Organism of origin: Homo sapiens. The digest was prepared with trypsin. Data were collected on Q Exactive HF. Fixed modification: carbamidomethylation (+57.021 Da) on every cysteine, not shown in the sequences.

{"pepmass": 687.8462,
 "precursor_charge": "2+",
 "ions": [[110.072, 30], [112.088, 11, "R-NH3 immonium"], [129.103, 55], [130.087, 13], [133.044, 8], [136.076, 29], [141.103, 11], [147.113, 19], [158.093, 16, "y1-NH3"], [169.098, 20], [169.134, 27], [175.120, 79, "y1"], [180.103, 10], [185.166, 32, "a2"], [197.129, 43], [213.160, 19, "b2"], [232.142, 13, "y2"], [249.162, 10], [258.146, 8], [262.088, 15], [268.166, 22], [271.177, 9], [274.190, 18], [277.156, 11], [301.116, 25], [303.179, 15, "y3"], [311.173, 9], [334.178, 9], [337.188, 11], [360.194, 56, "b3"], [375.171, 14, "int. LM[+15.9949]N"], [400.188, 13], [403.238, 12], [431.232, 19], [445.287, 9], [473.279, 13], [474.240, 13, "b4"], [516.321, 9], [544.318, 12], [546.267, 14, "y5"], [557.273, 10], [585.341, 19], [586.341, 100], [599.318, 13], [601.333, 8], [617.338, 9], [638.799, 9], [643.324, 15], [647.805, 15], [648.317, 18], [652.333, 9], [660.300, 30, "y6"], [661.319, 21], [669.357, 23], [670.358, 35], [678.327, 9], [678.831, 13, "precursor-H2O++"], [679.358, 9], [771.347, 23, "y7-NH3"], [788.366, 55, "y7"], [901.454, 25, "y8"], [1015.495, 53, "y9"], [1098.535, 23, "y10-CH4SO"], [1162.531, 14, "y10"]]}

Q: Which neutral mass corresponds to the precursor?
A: Evaluating 2 × (m/z − 1.00728) gives 1373.678 Da.

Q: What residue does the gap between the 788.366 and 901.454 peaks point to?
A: With a residue mass of 113.084, leucine or isoleucine (L/I) matches the gap of 113.088.

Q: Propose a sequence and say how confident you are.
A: VLM[+15.9949]NLQNNEAGR (99%)

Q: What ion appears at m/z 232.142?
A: That peak, m/z 232.142, is y2: the last 2 residues (GR), charge 1+.

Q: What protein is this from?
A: Protein Wnt-5b (WNT5B, Q9H1J7), residues 195 to 206.

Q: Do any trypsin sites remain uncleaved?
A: None present.